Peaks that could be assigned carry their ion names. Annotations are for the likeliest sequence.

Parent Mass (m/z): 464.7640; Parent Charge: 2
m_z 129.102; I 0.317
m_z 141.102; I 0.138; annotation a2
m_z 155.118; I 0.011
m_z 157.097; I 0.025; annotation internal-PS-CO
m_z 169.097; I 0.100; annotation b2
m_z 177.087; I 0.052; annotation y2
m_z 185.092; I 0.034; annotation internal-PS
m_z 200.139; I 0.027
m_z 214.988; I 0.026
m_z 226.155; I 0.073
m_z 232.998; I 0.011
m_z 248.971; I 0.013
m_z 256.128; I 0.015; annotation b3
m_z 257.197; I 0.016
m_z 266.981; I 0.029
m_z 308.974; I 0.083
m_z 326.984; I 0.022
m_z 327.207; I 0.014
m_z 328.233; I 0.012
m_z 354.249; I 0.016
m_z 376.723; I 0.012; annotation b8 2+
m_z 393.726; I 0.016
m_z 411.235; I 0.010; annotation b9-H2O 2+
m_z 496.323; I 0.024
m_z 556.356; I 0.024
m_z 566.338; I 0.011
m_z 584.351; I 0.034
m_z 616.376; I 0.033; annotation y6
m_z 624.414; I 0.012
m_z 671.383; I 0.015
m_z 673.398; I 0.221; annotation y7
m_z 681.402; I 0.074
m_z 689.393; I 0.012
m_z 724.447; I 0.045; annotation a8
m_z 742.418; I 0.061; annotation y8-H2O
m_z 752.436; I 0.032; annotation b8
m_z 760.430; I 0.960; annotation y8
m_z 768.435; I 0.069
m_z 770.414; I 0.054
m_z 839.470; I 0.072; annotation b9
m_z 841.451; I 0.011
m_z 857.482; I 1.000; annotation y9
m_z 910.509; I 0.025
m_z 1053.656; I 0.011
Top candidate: APSGGRLLSA (very strong)
Modified residues: none | Elemental formula: C39H69N13O13 | Calculated monoisotopic mass: 927.5138 Da | Share of listed intensity explained: 73% | Cleavages seen: 6 of 9 | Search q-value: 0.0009 | Protein match: Aladin (AAAS, Q9NRG9) | Residues: 253-262 | Order taken from the database: G5-L8

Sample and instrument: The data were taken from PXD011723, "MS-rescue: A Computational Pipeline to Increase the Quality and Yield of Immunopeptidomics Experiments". The sample was prepared from Homo sapiens. Sample conditions: strain: Jurkat; material: cells; health: T-cell acute lymphoblastic leukemia; treatment: lysis with sodium deoxycholate; dose: 0.25% (w/v); extract: HLA class I immunoprecipitation (W6/32); fraction: pooled odd fractions. The spectra come from peptides that were not subjected to protease digestion. MS used: Orbitrap Fusion Lumos.